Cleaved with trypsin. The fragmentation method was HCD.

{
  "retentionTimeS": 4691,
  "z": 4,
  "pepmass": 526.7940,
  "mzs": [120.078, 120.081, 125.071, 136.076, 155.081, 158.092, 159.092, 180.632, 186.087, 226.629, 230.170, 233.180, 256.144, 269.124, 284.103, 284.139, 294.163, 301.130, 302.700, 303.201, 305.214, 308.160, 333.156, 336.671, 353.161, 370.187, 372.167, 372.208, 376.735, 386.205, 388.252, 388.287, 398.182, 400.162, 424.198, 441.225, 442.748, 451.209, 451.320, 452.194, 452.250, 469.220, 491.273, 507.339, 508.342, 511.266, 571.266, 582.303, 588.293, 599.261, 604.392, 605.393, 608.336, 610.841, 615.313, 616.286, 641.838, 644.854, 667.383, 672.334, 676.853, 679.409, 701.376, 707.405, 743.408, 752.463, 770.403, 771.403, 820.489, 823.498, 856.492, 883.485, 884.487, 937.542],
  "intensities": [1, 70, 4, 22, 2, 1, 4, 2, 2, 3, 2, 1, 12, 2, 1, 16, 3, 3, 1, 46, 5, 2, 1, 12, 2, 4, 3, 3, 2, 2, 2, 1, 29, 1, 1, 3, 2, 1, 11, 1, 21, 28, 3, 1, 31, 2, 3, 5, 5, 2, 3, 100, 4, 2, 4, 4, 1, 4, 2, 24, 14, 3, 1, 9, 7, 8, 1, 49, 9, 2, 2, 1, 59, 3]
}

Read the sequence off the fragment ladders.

Neutral mass 2103.147 Da (precursor m/z 526.7940, 4+).

y series, C-terminal residue first, counted from water plus a proton (19.018):
y1 451.320: +432.302 = K(+304.21)
y2 508.342: +57.022 = G
y3 605.393: +97.051 = P
y4 752.463: +147.070 = F
y5 823.498: +71.035 = A
y6 937.542: +114.044 = N
From the final y ion to the whole peptide (MH+): 1166.61 = residues left unassigned

b fragments, read from the N-terminus, starting with one proton (1.007):
b1 452.250: +451.243 = M(+15.99) with the terminal +304.21
b2 615.313: +163.063 = Y
b3 672.334: +57.021 = G
b4 771.403: +99.069 = V
b5 884.487: +113.084 = L/I

Between the cleavages of b 884.487 and y 937.542, by the precursor mass: 283.13 = a gap that fits P + W (order open)

From these steps alone: [+304.2071]-M[+15.9949]YGVL(283.13 Da)NAFPGK[+304.2071]. Mass does not tell L from I, so L stands for either.

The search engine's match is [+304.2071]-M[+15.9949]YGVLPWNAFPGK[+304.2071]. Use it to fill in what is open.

283.13 = PW (calculated 283.132)
Calculated mass 2103.147 Da; observed 2103.147 Da.

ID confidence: 0.99
Peak labels:
mz,ion
120.081,F immonium
136.076,Y immonium
155.081,int(PG)
158.092,int(NA-CO)
159.092,W immonium
186.087,int(NA)
256.144,int(PW-CO)
284.139,int(PW)
301.130,int(WN)
303.201,y3²⁺
305.214,tag ion
333.156,int(NAF)
372.167,int(WNA)
376.735,y4²⁺
398.182,int(PWN)
451.320,y1
452.250,b1
469.220,int(PWNA)
508.342,y2
511.266,int(LPWN)
605.393,y3
608.336,b3-CH4SO
610.841,y8²⁺
615.313,b2
616.286,int(PWNAF)
667.383,y9²⁺
672.334,b3
707.405,b4-CH4SO
743.408,a4
752.463,y4
771.403,b4
820.489,b5-CH4SO
823.498,y5
856.492,a5
884.487,b5
937.542,y6